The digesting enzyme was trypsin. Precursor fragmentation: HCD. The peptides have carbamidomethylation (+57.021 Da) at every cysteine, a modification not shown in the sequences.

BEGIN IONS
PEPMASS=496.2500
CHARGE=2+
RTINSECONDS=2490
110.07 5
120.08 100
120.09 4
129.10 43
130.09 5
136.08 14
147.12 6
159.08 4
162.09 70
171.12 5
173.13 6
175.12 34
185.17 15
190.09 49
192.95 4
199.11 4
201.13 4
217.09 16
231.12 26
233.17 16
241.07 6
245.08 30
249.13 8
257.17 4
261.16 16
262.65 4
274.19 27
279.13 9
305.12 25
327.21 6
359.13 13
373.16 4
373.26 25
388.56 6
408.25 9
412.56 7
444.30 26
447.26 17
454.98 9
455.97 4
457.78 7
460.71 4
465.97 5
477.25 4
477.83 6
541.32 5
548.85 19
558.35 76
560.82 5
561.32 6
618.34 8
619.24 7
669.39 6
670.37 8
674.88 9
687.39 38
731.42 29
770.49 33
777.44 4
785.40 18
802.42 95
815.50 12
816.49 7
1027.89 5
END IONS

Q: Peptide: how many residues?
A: Residue count: 8.

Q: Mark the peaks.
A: 120.08 [Imm-F] | 802.42 [y7+] | 558.35 [y5+] | 162.09 [a1+] | 190.09 [b1+] | 687.39 [y6+] | 175.12 [y1+] | 245.08 [int. DE] | 274.19 [y2+] | 444.30 [y4+] | 373.26 [y3+] | 305.12 [b2+] | 785.40 [y7-NH3+] | 217.09 [int. DE-CO] | 359.13 [int. DEN] | 670.37 [y6-NH3+] | 669.39 [y6-H2O+] | 171.12 [int. AV] | 541.32 [y5-NH3+] | 257.17 [y2-NH3+]

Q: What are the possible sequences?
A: (ac)-FDENAVVR, 99%

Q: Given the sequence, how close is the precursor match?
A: By calculation the m/z is 496.2458, which means an error of +8.5 ppm.

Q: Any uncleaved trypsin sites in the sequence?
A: No, none.

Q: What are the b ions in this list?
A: b1 and b2.